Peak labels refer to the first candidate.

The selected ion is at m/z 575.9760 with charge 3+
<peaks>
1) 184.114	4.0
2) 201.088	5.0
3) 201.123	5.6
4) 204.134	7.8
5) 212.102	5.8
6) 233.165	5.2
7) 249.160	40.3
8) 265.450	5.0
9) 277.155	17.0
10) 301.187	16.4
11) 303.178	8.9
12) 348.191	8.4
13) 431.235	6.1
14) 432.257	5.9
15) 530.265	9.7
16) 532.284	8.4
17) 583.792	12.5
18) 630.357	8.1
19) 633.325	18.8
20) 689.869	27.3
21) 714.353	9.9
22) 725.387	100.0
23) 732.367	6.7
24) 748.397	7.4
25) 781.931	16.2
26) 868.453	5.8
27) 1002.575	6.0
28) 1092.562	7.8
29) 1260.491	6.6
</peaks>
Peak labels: 212.102 is internal-NP | 249.160 is a2 | 277.155 is b2 | 348.191 is b3 | 432.257 is y4 | 583.792 is y11^2+ | 630.357 is y6 | 633.325 is y12^2+ | 689.869 is y13^2+ | 725.387 is y14^2+ | 781.931 is y15^2+
Proposed sequence: YLAIVESALNPTAVSR with a sodium ion in place of a proton (+21.982 Da); the site is not settled (possible)
Neutral mass: 1724.906 Da

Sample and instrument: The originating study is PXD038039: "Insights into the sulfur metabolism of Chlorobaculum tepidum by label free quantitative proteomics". This one is from Chlorobaculum tepidum TLS. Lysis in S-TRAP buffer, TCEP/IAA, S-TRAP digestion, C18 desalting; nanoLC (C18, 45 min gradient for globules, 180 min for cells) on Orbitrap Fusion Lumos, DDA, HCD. Sample details: material: whole cell lysate; time: 40 hours post incubation. The peptides result from digestion with trypsin. MS2 fragmentation method: HCD.